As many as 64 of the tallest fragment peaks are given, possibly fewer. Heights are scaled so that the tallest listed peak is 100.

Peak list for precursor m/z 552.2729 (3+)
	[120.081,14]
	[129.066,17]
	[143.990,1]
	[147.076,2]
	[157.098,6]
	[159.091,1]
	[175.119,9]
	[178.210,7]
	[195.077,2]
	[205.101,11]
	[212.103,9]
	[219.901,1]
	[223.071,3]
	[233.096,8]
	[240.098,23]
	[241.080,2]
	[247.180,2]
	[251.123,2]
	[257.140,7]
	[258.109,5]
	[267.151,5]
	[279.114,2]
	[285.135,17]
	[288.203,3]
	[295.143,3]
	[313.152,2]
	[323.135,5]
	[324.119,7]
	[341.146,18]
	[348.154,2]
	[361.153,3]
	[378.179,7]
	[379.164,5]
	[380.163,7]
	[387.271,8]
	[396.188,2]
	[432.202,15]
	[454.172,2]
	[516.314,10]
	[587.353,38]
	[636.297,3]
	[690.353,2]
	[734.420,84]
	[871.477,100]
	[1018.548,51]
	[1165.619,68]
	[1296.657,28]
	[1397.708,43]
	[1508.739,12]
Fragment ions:
* 871.477 = y7
* 734.420 = y6
* 1165.619 = y9
* 1018.548 = y8
* 1397.708 = y11
* 587.353 = y5
* 1296.657 = y10
* 240.098 = b2-H2O
* 341.146 = b3-H2O
* 285.135 = int. FH
* 432.202 = int. FFH
* 120.081 = imm(F)
* 1508.739 = y12-NH3
* 205.101 = int. TM-CO
* 516.314 = y4
* 175.119 = y1
* 387.271 = y3
* 233.096 = int. TM
* 257.140 = int. FH-CO
* 380.163 = int. TMF
* 267.151 = int. FF-CO
* 258.109 = b2
* 288.203 = y2
* 361.153 = int. QTM
* 295.143 = int. FF
* 690.353 = y11-H2O++
* 251.123 = int. MF-CO
* 279.114 = int. MF
* 241.080 = b2-NH3
* 348.154 = int. FAE
Candidate peptides: {"EQTMFFHFAEVLR": "99%"}
Elemental formula: C77H111N19O20S
Mass error: -0.3 ppm
Cleavages seen: 11 of 12
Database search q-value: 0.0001
Protein match: Cold shock domain-containing protein E1 (LOC113501721, A0A7E5WEA3)
Location: 441-453
Measured neutral mass: 1653.797 Da
Order not shown by the fragments: E1-Q2

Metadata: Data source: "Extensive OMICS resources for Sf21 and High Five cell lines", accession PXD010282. Species listed for the study: Spodoptera frugiperda and Trichoplusia ni. Experimental condition: strain: High Five; material: cells; extract: tryptic peptides, high pH reversed-phase prefractionated; method: MaxQuant Andromeda peak list, HCD FTMS. Proteins were digested with trypsin. These are deconvoluted peaks, so an ion of higher charge, the precursor included, can appear at its 1+ m/z.